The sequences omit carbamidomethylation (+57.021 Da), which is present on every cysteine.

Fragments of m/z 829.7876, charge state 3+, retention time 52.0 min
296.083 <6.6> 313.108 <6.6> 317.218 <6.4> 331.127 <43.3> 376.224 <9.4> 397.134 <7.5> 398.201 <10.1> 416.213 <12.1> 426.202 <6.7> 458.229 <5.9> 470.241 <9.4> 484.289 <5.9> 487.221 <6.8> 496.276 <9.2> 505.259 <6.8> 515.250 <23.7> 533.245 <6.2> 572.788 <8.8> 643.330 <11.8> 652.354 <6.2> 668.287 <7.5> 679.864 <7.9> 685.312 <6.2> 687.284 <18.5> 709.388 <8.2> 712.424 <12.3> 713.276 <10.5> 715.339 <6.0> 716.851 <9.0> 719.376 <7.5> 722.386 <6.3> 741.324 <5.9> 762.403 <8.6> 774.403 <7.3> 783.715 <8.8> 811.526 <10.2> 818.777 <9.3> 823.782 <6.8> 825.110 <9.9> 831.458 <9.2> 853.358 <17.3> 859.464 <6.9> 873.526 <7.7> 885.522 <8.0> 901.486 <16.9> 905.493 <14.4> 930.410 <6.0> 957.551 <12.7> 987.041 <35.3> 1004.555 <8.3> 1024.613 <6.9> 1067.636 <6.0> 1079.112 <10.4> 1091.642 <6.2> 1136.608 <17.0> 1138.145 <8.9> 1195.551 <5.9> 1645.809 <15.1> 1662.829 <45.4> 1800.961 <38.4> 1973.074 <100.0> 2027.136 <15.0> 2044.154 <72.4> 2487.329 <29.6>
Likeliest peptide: TNDLAGDGTTTATVLAQAIVKEGLK - 0.90
Calculated monoisotopic mass: 2486.3228 Da; Explained intensity: 45%; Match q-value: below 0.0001; Protein match: Chaperonin GroEL (groEL, A5FIV1); Residues whose order the peaks leave open: T1-N2, G6-D7, G8-E22, G23-K25
Fragment assignments:
317.218 → y3+
1973.074 → y20+
987.041 → y20++
2044.154 → y21+
1079.112 → y22++
1136.608 → y23++
331.127 → b3+
515.250 → b5+
687.284 → b7+
712.424 → y14-NH3++
2027.136 → y21-NH3+
313.108 → b3-H2O+
426.202 → b4-H2O+
823.782 → parent-H2O+++
2487.329 → parent+

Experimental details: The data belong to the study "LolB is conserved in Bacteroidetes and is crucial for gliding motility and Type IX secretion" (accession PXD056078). Taxon: Flavobacterium johnsoniae. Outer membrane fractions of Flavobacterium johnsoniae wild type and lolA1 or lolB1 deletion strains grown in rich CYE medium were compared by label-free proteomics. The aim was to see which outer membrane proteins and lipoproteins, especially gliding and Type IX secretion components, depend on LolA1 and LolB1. The enzyme used for digestion was trypsin. Spectra from timsTOF Pro.